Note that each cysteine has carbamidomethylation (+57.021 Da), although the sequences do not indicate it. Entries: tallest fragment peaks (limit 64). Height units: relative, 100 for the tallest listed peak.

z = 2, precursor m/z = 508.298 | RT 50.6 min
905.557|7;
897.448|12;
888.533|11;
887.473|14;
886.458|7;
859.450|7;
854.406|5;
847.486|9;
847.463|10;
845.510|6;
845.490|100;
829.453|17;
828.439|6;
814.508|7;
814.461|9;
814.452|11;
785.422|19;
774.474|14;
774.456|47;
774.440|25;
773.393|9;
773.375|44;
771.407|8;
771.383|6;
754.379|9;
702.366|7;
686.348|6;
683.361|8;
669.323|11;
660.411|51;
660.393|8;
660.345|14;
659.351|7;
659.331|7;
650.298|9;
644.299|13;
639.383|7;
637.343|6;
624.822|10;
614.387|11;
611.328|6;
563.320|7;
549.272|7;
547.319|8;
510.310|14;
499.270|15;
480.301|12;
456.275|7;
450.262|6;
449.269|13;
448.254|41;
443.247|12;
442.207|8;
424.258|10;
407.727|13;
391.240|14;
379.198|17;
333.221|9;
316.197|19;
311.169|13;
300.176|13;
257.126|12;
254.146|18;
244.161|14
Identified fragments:
391.24 y3 +IMK
448.25 y4 +G
547.32 y5 +V
660.41 y6 +L
774.46 y7 +N
845.49 y8 +A
Peptide call: GLANLVGIMK (confidence 0.99)
Mods: none
Elemental formula: C45H82N12O12S
Calculated mass: 1014.5896 Da
Species: Candidatus Lokiarchaeum
Residues the ladder does not order: G1-L2, I8-K10

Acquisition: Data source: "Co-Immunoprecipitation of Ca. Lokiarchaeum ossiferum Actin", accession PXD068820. Sample origin: Candidatus Lokiarchaeum ossiferum. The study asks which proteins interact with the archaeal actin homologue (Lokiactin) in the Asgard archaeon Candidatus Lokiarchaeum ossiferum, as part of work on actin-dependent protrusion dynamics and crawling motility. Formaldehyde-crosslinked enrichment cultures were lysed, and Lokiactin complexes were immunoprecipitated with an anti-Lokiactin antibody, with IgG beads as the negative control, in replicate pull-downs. Recorded for this sample: material: formaldehyde-crosslinked cell lysate; treatment: anti-Lokiactin antibody pull-down; extract: immunoprecipitation, on-bead digest. Protease used: trypsin. The experiment used timsTOF HT as its mass spectrometer.